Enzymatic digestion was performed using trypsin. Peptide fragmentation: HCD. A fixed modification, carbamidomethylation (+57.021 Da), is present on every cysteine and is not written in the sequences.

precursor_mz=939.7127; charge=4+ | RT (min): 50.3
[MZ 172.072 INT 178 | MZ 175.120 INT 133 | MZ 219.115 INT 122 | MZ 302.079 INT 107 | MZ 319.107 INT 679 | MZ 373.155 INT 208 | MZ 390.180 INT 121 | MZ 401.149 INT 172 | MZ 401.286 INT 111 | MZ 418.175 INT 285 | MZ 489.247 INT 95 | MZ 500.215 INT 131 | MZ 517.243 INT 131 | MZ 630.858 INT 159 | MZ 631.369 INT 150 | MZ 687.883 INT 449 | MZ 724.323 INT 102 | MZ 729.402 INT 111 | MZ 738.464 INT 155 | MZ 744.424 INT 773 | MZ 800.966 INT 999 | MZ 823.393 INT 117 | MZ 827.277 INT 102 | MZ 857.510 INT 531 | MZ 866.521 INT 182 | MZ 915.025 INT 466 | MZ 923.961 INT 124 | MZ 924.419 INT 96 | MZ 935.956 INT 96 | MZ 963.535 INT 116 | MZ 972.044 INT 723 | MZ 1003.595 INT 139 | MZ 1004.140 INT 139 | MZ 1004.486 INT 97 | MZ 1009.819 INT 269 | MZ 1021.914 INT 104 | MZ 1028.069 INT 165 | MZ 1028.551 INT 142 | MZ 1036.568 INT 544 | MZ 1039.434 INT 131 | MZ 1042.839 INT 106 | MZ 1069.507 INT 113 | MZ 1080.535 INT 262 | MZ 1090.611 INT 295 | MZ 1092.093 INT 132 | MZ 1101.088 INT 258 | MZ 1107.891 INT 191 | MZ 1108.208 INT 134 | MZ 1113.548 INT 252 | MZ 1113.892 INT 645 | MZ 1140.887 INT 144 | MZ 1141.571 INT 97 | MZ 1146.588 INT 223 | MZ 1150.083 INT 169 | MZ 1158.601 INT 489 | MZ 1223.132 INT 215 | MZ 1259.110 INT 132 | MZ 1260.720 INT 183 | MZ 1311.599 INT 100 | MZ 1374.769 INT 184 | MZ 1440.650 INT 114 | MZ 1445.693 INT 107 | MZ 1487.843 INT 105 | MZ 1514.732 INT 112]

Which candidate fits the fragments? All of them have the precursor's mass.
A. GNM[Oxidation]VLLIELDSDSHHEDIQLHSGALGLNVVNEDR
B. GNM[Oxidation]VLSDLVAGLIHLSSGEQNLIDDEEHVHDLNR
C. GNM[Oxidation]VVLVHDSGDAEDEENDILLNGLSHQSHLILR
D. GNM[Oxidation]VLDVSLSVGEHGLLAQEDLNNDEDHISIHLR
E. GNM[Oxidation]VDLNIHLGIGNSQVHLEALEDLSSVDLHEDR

Option C.

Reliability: 0.99
What each peak is: y1 (175.120) | y3 (401.286) | y6 (738.464) | y7 (866.521) | y9 (1090.611) | y11 (1260.720) | y11²⁺ (630.858) | y12 (1374.769) | y12²⁺ (687.883) | y13 (1487.843) | y13²⁺ (744.424) | y14²⁺ (800.966) | y15²⁺ (857.510) | y16²⁺ (915.025) | y17²⁺ (972.044) | y18²⁺ (1036.568) | y19²⁺ (1101.088) | y20²⁺ (1158.601) | y21²⁺ (1223.132) | y26²⁺ (1445.693) | y27³⁺ (1009.819) | y28³⁺ (1042.839) | y29³⁺ (1080.535) | y30³⁺ (1113.548) | y31³⁺ (1146.588) | b2 (172.072) | b3 (319.107) | b4 (418.175) | b5 (517.243) | b7 (729.402) | b13 (1311.599) | b14 (1440.650) | b19²⁺ (1021.914) | y17-NH3²⁺ (963.535) | y19-H2O²⁺ (1092.093) | y20-NH3²⁺ (1150.083) | b3-NH3 (302.079) | b4-NH3 (401.149) | b5-NH3 (500.215) | a4 (390.180) | a5 (489.247)